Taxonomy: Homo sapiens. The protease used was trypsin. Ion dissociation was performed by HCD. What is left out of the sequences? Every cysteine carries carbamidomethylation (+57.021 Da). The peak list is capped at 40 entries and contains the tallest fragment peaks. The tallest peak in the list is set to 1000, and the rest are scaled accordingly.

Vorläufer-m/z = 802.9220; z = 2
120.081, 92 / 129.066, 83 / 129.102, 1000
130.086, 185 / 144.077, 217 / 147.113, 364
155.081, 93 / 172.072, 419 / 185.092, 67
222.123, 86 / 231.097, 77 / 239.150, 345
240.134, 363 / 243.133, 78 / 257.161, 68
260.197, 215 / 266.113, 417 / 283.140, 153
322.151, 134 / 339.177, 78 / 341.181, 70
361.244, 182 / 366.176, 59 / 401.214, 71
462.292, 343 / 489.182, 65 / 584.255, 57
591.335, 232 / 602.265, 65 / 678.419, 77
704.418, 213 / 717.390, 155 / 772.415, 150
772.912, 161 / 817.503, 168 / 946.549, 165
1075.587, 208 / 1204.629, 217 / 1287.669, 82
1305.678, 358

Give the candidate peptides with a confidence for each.
[+43.0058]-QKTEEELLETTLK (99%)

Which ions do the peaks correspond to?
147.113: y1, 260.197: y2, 361.244: y3, 462.292: y4, 591.335: y5, 704.418: y6, 817.503: y7, 946.549: y8, 1075.587: y9, 1204.629: y10, 1305.678: y11, 717.390: y12^2, 172.072: b1, 401.214: b3, 129.102: y1-H2O, 130.086: y1-NH3, 1287.669: y11-H2O, 283.140: b2-NH3, 144.077: a1, 231.097: internal-TE, 243.133: internal-EL, 489.182: internal-TEEE

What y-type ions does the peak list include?
y1, y2, y3, y4, y5, y6, y7, y8, y9, y10, y11 and y12.